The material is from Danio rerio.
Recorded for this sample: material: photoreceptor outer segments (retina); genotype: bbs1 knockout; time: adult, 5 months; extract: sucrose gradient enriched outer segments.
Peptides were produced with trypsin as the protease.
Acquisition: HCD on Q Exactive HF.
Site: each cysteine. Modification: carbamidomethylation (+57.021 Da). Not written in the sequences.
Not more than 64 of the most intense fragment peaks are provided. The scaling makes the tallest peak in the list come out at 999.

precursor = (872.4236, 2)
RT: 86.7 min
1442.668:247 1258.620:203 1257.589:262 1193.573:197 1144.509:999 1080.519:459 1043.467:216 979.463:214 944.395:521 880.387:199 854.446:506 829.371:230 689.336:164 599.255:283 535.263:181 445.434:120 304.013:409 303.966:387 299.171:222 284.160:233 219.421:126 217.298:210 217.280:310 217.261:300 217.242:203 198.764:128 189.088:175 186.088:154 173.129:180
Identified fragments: b2 (189.088), b3-H2O (284.160), int(IGQ) (299.171), y5-CH4SO (535.263), y5 (599.255), y7 (829.371), y8 (944.395), y9-CH4SO (979.463), y9 (1043.467), y10-CH4SO (1080.519), y10 (1144.509), y11 (1257.589), y13 (1442.668)
Interpretation: TSIGQITVDMVYGGM(+15.99)R
Confidence: probable
Modifications: oxidation on M15
Molecular formula: C73H122N20O25S2
Mass error: -0.3 ppm
Explained intensity: 53%
Bond coverage: 8 of 15
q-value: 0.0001
From protein: Citrate synthase, mitochondrial (cs, Q7ZVY5)
Residues whose order the peaks leave open: T1-S2, G4-Q5, M10-V11, Y12-R16